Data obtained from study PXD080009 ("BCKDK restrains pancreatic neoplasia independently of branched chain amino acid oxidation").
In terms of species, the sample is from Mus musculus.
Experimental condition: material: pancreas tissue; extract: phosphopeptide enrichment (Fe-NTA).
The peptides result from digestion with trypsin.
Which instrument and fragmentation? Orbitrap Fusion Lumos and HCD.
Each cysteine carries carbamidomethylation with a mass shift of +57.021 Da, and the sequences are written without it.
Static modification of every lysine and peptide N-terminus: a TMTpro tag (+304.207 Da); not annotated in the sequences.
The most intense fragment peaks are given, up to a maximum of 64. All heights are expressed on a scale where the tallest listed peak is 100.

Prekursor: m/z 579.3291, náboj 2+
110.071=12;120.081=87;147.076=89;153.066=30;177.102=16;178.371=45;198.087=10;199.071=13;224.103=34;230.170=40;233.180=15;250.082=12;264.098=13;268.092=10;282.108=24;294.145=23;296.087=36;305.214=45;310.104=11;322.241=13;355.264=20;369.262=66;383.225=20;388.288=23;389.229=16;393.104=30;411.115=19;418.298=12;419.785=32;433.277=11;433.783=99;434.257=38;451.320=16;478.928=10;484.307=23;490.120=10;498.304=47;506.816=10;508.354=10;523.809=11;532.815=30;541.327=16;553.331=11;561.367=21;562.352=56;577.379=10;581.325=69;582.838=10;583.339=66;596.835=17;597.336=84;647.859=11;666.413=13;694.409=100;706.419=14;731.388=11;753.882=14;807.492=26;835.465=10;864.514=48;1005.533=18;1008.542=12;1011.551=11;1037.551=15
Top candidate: EFLLGFQ, secure, 98%
PTMs: only the fixed ones; Elemental formula: C50[13C]7H85N9[15N]2O14; Intensity explained: 31%; Bonds covered: 6 of 6; Protein's organism: Mus musculus; Measured neutral mass: 1156.644 Da; Peptide ends: one end was not made by the enzyme
Labelled peaks:
120.081,Imm-F
147.076,y1
294.145,y2
305.214,tag ion
434.257,b1
553.331,a2
581.325,b2
666.413,a3
694.409,b3
807.492,b4
864.514,b5